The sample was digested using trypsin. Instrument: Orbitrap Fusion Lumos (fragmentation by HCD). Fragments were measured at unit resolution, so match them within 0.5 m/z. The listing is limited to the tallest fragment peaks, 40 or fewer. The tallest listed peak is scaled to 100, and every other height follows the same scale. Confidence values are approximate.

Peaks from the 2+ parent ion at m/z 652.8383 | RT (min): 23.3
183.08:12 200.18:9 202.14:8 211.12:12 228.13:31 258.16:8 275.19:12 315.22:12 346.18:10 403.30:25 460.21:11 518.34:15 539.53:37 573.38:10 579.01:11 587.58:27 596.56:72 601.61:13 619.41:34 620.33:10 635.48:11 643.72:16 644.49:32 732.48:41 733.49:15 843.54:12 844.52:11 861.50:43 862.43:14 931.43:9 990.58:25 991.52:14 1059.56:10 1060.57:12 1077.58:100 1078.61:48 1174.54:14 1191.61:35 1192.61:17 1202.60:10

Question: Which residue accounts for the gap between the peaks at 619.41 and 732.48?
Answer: The observed gap, 113.07, agrees with the residue mass of leucine or isoleucine (L/I), 113.08.

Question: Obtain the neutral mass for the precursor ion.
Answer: 1303.662 Da, i.e. (m/z − 1.00728) × 2.

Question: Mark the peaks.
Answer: y2 (275.19) | y3 (403.30) | y4 (518.34) | y5 (619.41) | y6 (732.48) | y7 (861.50) | y8 (990.58) | y9 (1077.58) | y9 2+ (539.53) | y10 (1191.61) | y10 2+ (596.56) | b2 (228.13) | b3 (315.22) | b5 (573.38) | y2-NH3 (258.16) | y7-H2O (843.54) | y9-H2O (1059.56) | y9-NH3 (1060.57) | y10-NH3 (1174.54) | y10-H2O 2+ (587.58) | b2-NH3 (211.12) | a2 (200.18) | parent-H2O 2+ (643.72) | y5 iso1 (620.33) | y6 iso1 (733.49) | y7 iso1 (862.43) | y8 iso1 (991.52) | y9 iso1 (1078.61) | y10 iso1 (1192.61)

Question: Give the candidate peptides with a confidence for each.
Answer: INSEELTDKQK - 0.99

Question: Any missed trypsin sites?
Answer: 1 left uncut: after K9.